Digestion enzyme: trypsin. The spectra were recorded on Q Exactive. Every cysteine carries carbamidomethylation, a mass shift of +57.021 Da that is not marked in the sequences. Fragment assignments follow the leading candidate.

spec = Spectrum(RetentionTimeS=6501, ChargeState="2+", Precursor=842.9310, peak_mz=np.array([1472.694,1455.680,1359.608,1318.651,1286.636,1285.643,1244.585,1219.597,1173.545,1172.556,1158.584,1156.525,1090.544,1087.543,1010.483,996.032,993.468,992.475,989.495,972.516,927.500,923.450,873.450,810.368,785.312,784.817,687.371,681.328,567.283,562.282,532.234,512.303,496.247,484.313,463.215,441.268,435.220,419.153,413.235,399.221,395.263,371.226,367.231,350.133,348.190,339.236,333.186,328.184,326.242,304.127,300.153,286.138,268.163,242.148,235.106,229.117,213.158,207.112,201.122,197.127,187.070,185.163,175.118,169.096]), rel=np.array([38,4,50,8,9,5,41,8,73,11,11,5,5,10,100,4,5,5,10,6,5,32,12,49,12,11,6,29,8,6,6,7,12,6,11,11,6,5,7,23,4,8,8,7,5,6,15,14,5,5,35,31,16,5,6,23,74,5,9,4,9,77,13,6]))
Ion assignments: 175.118 y1 +R | 333.186 y3 +GT | 496.247 y4 +Y | 567.283 y5 +A | 681.328 y6 +N | 810.368 y7 +E | 923.450 y8 +I | 1010.483 y9 +S | 1173.545 y10 +Y | 1244.585 y11 +A | 1359.608 y12 +D | 1472.694 y13 +L | 213.158 b2 +LV | 326.242 b3 +L | 441.268 b4 +D | 512.303 b5 +A | 992.475 y9-18 | 1156.525 y10-17 | 185.163 a2 | 484.313 a5 | 187.070 internal DA | 201.122 internal SI | 207.112 internal AY-28 | 229.117 internal LD | 235.106 internal AY | 300.153 internal LDA | 328.184 internal VLD | 350.133 internal DAY | 399.221 internal VLDA | 435.220 internal AYSI | 463.215 internal LDAY
Ranked matches:
  LVLDAYSIENAYGTR, probability 0.99
Elemental formula: C75H117N19O25; Error: +0.4 ppm; Precursor neutral mass: 1683.847 Da